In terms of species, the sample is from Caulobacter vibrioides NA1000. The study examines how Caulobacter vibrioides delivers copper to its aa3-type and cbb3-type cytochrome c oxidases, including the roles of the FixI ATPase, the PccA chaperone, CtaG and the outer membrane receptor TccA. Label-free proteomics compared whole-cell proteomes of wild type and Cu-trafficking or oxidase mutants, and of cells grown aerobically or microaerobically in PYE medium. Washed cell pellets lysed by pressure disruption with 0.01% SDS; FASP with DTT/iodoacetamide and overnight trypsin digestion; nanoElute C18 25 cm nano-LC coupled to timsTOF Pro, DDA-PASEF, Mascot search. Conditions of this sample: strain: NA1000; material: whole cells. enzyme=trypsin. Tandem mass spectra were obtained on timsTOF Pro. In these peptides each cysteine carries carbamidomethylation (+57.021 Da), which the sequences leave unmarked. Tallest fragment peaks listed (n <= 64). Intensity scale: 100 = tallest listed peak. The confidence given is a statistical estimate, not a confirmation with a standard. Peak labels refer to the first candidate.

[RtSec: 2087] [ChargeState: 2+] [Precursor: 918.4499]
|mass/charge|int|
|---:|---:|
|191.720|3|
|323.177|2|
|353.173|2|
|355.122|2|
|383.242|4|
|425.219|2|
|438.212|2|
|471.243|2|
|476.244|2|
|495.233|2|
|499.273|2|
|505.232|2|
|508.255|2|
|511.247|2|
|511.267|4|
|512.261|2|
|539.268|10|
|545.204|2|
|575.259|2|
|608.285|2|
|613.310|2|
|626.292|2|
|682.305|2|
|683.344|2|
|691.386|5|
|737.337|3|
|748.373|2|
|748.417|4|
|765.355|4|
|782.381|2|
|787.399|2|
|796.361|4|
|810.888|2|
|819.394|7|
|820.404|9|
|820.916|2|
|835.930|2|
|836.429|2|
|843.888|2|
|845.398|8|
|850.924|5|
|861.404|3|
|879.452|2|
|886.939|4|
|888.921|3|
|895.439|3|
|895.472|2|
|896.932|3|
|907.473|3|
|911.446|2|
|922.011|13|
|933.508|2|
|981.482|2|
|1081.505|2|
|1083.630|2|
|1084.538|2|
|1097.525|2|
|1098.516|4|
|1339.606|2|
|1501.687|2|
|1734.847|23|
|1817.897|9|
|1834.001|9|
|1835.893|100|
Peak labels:
y3 +HVK 383.242
y6 +PPN 691.386
y7 +G 748.417
y8 +M 879.452
y10 +M(ox)A 1097.525
y15++ 819.394
y16 +P 1734.847
b5 539.268
b6 +S 626.292
b13 1339.606
b16++ +NHV 845.398
y15-CH4SO++ 787.399
y15-NH3++ 810.888
b6-H2O 608.285
a5 511.267
precursor 1835.893
PPGW internal 438.212
Ranked matches:
#1 TPPGWSLM(ox)AMGPPNHVK [more likely than not, 80%]
#2 TPPGWSLMAM(ox)GPPNHVK [less likely, 15%]
Positional isomers that this scan does not fully resolve.
Neutral mass: 1834.885 Da